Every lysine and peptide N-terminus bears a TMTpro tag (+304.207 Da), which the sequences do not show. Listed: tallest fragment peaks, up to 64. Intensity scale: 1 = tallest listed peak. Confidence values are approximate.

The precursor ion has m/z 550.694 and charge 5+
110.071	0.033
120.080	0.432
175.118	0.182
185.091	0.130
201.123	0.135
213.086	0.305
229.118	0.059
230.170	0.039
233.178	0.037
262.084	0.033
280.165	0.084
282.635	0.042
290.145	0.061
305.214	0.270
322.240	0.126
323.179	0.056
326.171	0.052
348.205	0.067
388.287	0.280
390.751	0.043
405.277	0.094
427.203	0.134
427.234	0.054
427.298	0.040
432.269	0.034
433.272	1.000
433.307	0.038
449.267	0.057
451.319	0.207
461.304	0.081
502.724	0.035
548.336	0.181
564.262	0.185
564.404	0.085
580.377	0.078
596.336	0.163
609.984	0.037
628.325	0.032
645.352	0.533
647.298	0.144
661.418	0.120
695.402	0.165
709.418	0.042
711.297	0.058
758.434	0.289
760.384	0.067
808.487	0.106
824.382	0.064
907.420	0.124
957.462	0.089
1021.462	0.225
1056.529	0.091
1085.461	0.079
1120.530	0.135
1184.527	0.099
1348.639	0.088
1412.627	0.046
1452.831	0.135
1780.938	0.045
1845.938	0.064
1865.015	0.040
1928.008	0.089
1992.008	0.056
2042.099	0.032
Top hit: QPDLFKDIVNM(+15.99)LM(+15.99)HHDR
Reliability: 99%
Modified residues: oxidation on M11 and oxidation on M13 | Chemical formula: C108[13C]14H195N29[15N]4O34S2 | Calculated monoisotopic mass: 2748.4337 Da | Bonds covered: 13 of 16 | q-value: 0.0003
Peak annotations: 433.27 [b1], 645.35 [b3], 120.08 [immonium F], 213.09 [internal PD], 758.43 [b4], 305.21 [tag ion], 1021.46 [y8-CH4SO], 564.26 [y4], 175.12 [y1], 548.34 [internal KD], 695.40 [internal FKD], 647.30 [y5-CH4SO], 201.12 [internal DL-CO], 1120.53 [y9-CH4SO], 1452.83 [b7], 427.20 [y3], 185.09 [internal PD-CO], 907.42 [y7-CH4SO], 661.42 [internal KDI], 808.49 [internal DLFK], 1184.53 [y9], 405.28 [a1], 1928.01 [y13-CH4SO], 1348.64 [y11-CH4SO], 1085.46 [y8], 580.38 [internal FK], 760.38 [y6-CH4SO], 824.38 [y6], 290.15 [y2], 229.12 [internal DL], 711.30 [y5], 1992.01 [y13], 326.17 [internal PDL], 1412.63 [y11], 1780.94 [y12-CH4SO], 282.64 [y4^2], 110.07 [immonium H], 262.08 [internal NM(+15.99)], 628.33 [b3-NH3]

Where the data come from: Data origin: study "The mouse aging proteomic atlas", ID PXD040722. This one is from Mus musculus. Conditions of this sample: strain: C57BL/6J; genotype: wild type; mixed in run: ages 6, 15, 24 and 30 months. Cleavage enzyme: trypsin. Spectra from Orbitrap Fusion Lumos.